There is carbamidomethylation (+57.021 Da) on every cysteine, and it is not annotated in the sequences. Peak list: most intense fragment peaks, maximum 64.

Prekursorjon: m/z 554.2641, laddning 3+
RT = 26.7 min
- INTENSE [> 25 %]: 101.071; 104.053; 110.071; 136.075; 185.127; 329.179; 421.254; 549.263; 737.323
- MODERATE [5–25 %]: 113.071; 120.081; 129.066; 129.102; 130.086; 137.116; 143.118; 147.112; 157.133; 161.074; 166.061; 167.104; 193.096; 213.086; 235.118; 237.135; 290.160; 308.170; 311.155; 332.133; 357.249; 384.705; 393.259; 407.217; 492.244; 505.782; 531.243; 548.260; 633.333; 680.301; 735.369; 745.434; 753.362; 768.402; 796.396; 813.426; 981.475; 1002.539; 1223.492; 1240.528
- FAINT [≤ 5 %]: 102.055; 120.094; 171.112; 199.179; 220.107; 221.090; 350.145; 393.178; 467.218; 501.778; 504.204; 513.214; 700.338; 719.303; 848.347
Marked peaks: 329.179 y3 +GSR(+10), 492.244 y4 +Y, 549.263 y5 +G, 680.301 y6 +M, 737.323 y7 +G, 1240.528 y11, 185.127 b2 +IA, 421.254 b4 +VH, 633.333 b6 +PD, 796.396 b7 +Y, 981.475 b9 +QG, 1223.492 y11-NH3, 157.133 a2, 393.259 a4, 768.402 a7, 548.260 p-H2O+++, 143.118 int. AV-CO, 171.112 int. AV, 193.096 int. GY-CO, 213.086 int. PD, 221.090 int. GY, 235.118 int. HP, 237.135 int. VH, 308.170 int. AVH, 350.145 int. HPD, 504.204 int. PDYQ, 101.071 imm Q, 104.053 imm M, 110.071 imm H, 136.075 imm Y
Assignment: IAVHPDYQGMGYGSR(+10), probability 0.99
Mods: a heavy SILAC label on R15 | Formula: C66[13C]6H107N17[15N]4O22S | Calculated mass: 1659.7703 Da | Error: +0.1 ppm | Matched intensity: 74% | Bonds covered: 9 of 14 | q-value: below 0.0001 | Order not shown by the fragments: I1-A2, V3-H4, P5-D6, G13-R15

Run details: This one is from Homo sapiens. SILAC-labelled 293T nuclear extract; pull-down with biotinylated H2A or H2AK119ub1 mononucleosomes on streptavidin beads; light and heavy eluates combined, in-gel digested; nano-LC-MS/MS on Easy nLC 1000 with Q Exactive. Conditions of this sample: strain: HEK293T; material: nuclear extract pull-down; extract: mononucleosome pull-down, in-gel digest; bait: H2AK119ub1 mononucleosome and unmodified H2A mononucleosome mixed. Protease: trypsin. For these measurements the instrument was Q Exactive and fragmentation was done by HCD.